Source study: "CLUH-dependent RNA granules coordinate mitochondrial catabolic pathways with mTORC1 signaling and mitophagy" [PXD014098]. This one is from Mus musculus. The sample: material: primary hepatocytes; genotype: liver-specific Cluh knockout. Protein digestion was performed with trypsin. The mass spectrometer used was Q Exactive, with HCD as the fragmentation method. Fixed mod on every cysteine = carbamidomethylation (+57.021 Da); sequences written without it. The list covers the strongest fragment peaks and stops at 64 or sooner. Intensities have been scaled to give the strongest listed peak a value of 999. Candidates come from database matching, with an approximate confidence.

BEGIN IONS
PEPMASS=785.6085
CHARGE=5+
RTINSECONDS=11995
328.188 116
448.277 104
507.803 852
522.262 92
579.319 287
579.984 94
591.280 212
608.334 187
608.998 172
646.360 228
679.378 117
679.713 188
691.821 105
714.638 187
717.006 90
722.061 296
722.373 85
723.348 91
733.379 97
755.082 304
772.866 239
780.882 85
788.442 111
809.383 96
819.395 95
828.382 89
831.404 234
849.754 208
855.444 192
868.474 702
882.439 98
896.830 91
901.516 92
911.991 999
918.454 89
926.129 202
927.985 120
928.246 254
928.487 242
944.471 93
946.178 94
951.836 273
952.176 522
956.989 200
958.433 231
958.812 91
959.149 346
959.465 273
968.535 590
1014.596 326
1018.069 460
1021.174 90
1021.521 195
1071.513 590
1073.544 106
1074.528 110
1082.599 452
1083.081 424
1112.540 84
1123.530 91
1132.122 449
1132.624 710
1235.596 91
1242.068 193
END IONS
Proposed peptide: TDGSFVVHDIPSGSYVVEVISPAYKFDPVRVDITSK - probable, 90%
Calculated monoisotopic mass: 3922.9993 Da | Precursor mass error: +1.7 ppm | Share of listed intensity explained: 60% | Protein match: Endoplasmic reticulum membrane protein complex subunit 7 (Emc7, Q9EP72) | Residues whose order the peaks leave open: T1-D9, P11-V16, P22-D27, P28-D32, I33-K36
Assignments:
* 911.991 = y16++
* 507.803 = y9++
* 1132.624 = y20++ isotope
* 868.474 = y15++
* 968.535 = y17++
* 1071.513 = b10
* 952.176 = y26+++ isotope
* 1018.069 = y18++
* 1082.599 = y19++
* 1132.122 = y20++
* 1014.596 = y9
* 755.082 = y20+++
* 722.061 = y19+++
* 579.319 = y15+++
* 951.836 = y26+++
* 772.866 = b15-H2O++
* 831.404 = b16++
* 958.433 = b9
* 591.280 = int PSGSYV
* 608.334 = y16+++
* 328.188 = int VVE
* 448.277 = y4